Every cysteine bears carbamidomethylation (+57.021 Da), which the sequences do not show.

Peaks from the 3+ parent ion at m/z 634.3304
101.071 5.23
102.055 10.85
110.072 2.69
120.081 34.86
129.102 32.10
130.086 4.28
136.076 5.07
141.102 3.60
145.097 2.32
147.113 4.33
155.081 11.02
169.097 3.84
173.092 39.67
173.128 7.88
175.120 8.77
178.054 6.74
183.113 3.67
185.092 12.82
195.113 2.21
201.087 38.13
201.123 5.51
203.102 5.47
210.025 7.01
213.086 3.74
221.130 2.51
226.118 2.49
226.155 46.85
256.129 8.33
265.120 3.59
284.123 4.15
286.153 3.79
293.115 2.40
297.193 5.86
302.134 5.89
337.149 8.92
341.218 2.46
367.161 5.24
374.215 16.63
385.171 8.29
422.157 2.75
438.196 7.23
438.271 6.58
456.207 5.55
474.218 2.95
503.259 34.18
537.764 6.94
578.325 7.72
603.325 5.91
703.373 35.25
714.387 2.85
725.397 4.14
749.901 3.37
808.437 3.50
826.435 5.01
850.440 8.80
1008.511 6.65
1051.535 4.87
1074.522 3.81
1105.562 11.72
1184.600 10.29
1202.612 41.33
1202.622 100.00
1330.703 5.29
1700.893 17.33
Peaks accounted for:
y1: 175.120
y3: 374.215
y4: 503.259
y6: 703.373
y7: 850.440
y9: 1008.511
y10: 1105.562
y11: 1202.612
y12: 1330.703
y13++: 714.387
y14++: 749.901
y16: 1700.893
b2: 201.087
b3: 302.134
b5: 474.218
b11: 1051.535
y2-NH3: 286.153
y11-H2O: 1184.600
b3-H2O: 284.123
b4-H2O: 385.171
b5-H2O: 456.207
a2: 173.092
AP-CO internal: 141.102
AP internal: 169.097
TV-CO internal: 173.128
TV-H2O internal: 183.113
PS internal: 185.092
PP internal: 195.113
TV internal: 201.123
TT internal: 203.102
PK internal: 226.155
PSA internal: 256.129
APK internal: 297.193
PKPPSA internal: 578.325
imm(Q): 101.071
imm(E): 102.055
imm(F): 120.081
Matches:
  AETTAPKPPSAFTVEAQR [99%]
Elemental formula: C83H133N23O28; Mass error: +0.2 ppm; Matched intensity: 66%; Bonds covered: 13 of 17; Peptide ends: one end was not made by the enzyme

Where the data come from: The digestion used trypsin. Mass spectrometer: Orbitrap Fusion. Charge deconvolution was applied to those fragments whose charge was readable.